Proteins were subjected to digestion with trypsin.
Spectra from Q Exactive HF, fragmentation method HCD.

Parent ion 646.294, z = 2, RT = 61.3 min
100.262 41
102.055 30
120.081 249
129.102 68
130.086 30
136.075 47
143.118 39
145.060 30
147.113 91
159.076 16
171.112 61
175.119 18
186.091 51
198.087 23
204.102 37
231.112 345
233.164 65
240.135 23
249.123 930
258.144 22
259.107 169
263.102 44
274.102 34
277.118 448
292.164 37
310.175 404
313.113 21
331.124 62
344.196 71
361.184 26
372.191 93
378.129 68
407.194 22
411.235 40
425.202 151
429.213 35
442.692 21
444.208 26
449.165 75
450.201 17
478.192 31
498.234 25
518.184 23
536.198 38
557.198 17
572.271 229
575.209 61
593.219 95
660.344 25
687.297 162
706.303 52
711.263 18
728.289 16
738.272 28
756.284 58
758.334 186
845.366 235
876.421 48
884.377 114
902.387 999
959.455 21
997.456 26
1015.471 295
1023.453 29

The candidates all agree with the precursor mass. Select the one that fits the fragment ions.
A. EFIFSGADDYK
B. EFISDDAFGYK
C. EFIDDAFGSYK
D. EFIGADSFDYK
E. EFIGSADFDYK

E (EFIGSADFDYK). b and y ions matched: 6 for A, 5 for B, 5 for C, 8 for D and 10 for E.

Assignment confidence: near certain
Fragment matches: y1 = 147.113, y2 = 310.175, y3 = 425.202, y4 = 572.271, y5 = 687.297, y6 = 758.334, y7 = 845.366, y8 = 902.387, y9 = 1015.471, b2 = 277.118, y1-H2O = 129.102, y1-NH3 = 130.086, y2-H2O = 292.164, y3-H2O = 407.194, y8-H2O = 884.377, y8-H2O^2+ = 442.692, y9-H2O = 997.456, b2-H2O = 259.107, b3-H2O = 372.191, b4-H2O = 429.213, a1 = 102.055, a2 = 249.123, internal IG-CO = 143.118, internal GS = 145.060, internal SA = 159.076, internal IG = 171.112, internal IGS-H2O = 240.135, internal IGS = 258.144, internal DF = 263.102, internal SAD = 274.102, internal GSAD = 331.124, internal DFD = 378.129, internal ADFD = 449.165, Imm-F = 120.081, Imm-Y = 136.075